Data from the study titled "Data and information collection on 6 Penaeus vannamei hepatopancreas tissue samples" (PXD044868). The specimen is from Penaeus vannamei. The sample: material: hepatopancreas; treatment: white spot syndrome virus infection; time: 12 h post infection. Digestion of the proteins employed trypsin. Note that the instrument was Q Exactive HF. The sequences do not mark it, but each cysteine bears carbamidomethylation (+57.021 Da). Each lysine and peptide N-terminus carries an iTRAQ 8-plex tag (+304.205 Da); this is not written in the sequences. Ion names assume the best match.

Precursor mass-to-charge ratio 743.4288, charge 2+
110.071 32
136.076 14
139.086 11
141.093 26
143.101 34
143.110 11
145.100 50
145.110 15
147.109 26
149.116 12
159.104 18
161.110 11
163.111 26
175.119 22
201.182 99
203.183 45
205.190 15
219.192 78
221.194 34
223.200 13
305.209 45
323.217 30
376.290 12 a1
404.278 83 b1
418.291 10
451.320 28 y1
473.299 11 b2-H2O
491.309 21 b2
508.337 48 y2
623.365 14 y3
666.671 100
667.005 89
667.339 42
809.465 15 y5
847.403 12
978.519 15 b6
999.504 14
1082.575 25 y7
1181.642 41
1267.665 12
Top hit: VSWSVDGK (confidence 0.99)
Formula: C53[13C]14H108N16[15N]2O19; Theoretical neutral mass: 1484.8449 Da; Share of listed intensity explained: 22%; Bond coverage: 6 of 7; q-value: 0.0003; Protein match: Projectin (C7M84_009914, A0A423T5F8); Organism: Penaeus vannamei; Precursor neutral mass: 1484.843 Da